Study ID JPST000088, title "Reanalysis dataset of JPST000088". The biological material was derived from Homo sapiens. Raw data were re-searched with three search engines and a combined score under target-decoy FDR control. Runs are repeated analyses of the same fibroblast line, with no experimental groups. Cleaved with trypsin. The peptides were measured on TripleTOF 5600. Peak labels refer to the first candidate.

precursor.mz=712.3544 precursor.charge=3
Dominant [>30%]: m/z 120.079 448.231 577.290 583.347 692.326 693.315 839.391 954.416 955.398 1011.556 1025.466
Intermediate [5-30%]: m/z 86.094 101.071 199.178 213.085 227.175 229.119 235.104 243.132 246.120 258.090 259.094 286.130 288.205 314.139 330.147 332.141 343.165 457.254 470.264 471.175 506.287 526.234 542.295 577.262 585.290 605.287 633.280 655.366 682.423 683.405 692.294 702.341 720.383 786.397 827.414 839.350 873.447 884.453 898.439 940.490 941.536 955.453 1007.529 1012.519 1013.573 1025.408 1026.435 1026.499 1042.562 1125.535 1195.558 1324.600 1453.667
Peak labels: y_2 +IR (288.21), y_3 +C(cam) (448.23), y_4 +E (577.29), y_5 +D (692.29), y_6 +F (839.39), y_7 +D (954.42), y_10 +AVA (1195.56), y_11 +E (1324.60), b_2 +IL (227.18), b_5 +LDQ (583.35), b_6 +V (682.42), b_8 +EE (940.49), b_9 +A (1011.56), a_2 (199.18), DQV internal (343.17), LLDQ internal (470.26), imm L/I (86.09), imm Q (101.07), imm F (120.08)
Top candidate: ILLDQVEEAVADFDEC(cam)IR
Confidence: almost certain, 99%
Competing matches: none found
Formula: C92H147N23O33S | Share of listed intensity explained: 43% | Bonds covered: 12 of 17 | Protein: Mitochondrial import receptor subunit TOM70 (TOMM70, O94826) | Position in protein: 412-429 | Organism: Homo sapiens | Measured neutral mass: 2134.041 Da | Order not fixed by the main ion series: L3-Q5, V10-A11, I17-R18